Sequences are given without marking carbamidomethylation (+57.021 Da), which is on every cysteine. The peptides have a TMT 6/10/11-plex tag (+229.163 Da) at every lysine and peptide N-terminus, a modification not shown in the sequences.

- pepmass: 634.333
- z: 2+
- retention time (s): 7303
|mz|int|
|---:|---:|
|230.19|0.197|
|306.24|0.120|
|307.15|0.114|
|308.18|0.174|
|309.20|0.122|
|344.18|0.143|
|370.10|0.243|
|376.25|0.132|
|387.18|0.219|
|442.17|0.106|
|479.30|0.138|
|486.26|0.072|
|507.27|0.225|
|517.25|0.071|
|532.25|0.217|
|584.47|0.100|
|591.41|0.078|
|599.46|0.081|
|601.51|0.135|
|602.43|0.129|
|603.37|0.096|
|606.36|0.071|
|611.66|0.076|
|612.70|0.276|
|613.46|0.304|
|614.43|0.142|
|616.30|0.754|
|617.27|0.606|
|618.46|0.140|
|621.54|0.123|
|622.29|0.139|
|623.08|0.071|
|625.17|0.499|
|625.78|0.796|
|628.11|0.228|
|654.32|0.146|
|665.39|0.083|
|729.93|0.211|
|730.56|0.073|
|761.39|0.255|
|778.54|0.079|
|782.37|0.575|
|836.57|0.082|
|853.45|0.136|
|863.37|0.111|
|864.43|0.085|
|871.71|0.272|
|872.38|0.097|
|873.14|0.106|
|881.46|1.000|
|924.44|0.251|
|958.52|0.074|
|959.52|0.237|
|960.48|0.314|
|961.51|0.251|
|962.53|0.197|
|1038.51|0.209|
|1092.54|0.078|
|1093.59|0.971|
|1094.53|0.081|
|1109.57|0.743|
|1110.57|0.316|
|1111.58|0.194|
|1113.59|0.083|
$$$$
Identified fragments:
m/z 387.18: y3 +PDR
m/z 486.26: y4 +V
m/z 761.39: y6 +FQ
m/z 924.44: y7 +Y
m/z 344.18: b1 +N
m/z 507.27: b2 +Y
m/z 654.32: b3 +F
m/z 782.37: b4 +Q
m/z 881.46: b5 +V
m/z 1093.59: b7 +PD
m/z 863.37: b5-18
m/z 960.48: b6-18
m/z 479.30: a2
m/z 853.45: a5
m/z 625.78: prec-18^2+
m/z 1094.53: b7 isotope
Assignment: NYFQVPDR
Reliability: secure, 99%
Next best: nothing close
Theoretical neutral mass: 1266.6560 Da | Share of listed intensity explained: 38% | Backbone bonds with an ion: 6 of 7 | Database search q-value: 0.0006 | Residues whose order the peaks leave open: P6-D7

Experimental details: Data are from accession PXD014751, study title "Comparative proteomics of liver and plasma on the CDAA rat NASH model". Origin (species): Rattus norvegicus. Experimental condition: strain: Han Wistar (RjHan:WI); time: 12 weeks on diet; diet: CDAA and CSAA animals mixed in one TMT plex. Protease used: trypsin. Acquisition: CID on Orbitrap Fusion Lumos. MS2 resolution: low (0.5 m/z tolerance).